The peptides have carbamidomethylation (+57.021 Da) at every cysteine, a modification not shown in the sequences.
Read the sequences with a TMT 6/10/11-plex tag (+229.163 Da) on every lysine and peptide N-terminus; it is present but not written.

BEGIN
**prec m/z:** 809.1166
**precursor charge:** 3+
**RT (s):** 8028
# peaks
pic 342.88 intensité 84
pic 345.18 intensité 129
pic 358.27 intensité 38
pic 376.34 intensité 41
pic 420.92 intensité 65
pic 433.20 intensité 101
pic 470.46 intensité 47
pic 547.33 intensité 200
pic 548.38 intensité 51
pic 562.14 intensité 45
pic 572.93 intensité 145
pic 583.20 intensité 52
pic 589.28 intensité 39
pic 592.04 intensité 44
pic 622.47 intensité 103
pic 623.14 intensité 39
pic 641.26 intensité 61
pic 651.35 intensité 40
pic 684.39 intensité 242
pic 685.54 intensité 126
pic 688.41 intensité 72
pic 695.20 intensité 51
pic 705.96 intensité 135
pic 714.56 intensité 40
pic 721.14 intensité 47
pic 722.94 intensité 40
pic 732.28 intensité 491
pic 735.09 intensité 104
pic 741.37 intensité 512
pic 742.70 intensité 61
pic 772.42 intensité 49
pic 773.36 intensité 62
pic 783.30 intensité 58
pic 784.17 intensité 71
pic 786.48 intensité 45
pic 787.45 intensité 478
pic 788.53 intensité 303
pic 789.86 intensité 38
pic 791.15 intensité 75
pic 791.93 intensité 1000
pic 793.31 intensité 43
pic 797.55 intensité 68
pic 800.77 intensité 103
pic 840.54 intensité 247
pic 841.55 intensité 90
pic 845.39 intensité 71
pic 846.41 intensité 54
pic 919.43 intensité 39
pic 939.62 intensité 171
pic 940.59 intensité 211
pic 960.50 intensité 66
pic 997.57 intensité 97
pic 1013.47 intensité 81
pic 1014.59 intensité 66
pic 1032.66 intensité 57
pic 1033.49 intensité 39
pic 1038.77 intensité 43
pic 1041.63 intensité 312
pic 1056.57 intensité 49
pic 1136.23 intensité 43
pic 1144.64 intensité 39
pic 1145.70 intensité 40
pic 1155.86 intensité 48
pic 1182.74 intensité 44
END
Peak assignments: 376.34 -> y1 +K; 433.20 -> y2 +G; 547.33 -> y3 +N; 684.39 -> y4 +H; 342.88 -> y4 2+; 840.54 -> y6 +GV; 939.62 -> y7 +V; 1182.74 -> y10 +GSV; 592.04 -> y10 2+; 345.18 -> b1 +N[Deamidated]; 589.28 -> b3 +MI; 688.41 -> b4 +V; 787.45 -> b5 +V; 1013.47 -> b7 +PE; 1144.64 -> b8 +M; 572.93 -> b8 2+; 622.47 -> b9 2+ +V; 358.27 -> y1-H2O; 735.09 -> b12-H2O 2+; 548.38 -> y3 13C; 685.54 -> y4 13C; 788.53 -> b5 13C; 841.55 -> y6 13C; 1014.59 -> b7 13C
Likeliest peptide: N[Deamidated]MIVVPEMVGSVVGVHNGK
Confidence: 0.95
Calculated mass: 2424.3275 Da | Precursor mass error: +0.2 ppm | Share of listed intensity explained: 40% | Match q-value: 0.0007 | Protein: 40S ribosomal protein S15-3 (PAPYR_5395, A0ABQ8UHZ8) | Protein's organism: Paratrimastix pyriformis | Neutral mass: 2424.328 Da | Order taken from the database: M2-I3, P6-E7, G10-V12, G14-V15

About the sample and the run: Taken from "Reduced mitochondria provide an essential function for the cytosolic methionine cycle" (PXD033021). The sample was prepared from Paratrimastix pyriformis. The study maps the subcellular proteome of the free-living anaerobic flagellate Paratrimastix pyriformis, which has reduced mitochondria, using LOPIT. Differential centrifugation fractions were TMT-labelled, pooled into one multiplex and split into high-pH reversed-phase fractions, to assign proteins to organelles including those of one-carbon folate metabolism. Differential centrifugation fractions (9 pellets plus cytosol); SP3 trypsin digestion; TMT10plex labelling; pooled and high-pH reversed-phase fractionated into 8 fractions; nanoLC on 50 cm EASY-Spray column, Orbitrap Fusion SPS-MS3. Protease: trypsin. MS instrument: Orbitrap Fusion | fragmentation: CID. The fragment scans are low resolution (about ±0.5 m/z).